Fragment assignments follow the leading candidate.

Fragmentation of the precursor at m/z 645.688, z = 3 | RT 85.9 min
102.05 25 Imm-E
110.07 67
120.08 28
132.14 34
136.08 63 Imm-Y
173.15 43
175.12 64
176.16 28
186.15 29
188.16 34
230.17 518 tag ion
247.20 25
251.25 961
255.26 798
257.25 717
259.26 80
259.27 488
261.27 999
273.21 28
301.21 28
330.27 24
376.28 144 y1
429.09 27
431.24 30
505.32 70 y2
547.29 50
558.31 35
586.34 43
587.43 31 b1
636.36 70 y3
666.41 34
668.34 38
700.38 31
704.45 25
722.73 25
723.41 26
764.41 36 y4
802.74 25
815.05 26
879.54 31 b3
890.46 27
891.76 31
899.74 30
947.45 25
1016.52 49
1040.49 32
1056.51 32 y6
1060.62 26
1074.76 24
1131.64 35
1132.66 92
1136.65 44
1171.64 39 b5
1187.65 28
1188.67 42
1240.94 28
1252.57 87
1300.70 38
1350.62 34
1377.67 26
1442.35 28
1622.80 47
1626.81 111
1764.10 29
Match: [TMT6plex]-K[TMT6plex]YEYEQMEK[TMT6plex] (probable, 90%)
Mods: a TMT 6/10/11-plex tag on the N-terminus, a TMT 6/10/11-plex tag on K1 and a TMT 6/10/11-plex tag on K9; Molecular formula: C79[13C]12H142N15[15N]3O25S; Calculated mass: 1934.0428 Da; Matched intensity: 15%; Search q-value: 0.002; Observed mass: 1934.042 Da; Order taken from the database: Y2-E3, Y4-E5

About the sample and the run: The sample material stems from Mytilus galloprovincialis. The sample: run type: fraction series; material: gills; mixed conditions: control, solvent control (acetone) and TDCPP 10 µg/L at 7 and 28 days; extract: high pH reversed-phase peptide fraction; fraction: fraction 4. Enzyme: trypsin. Instrument | LTQ Orbitrap Elite.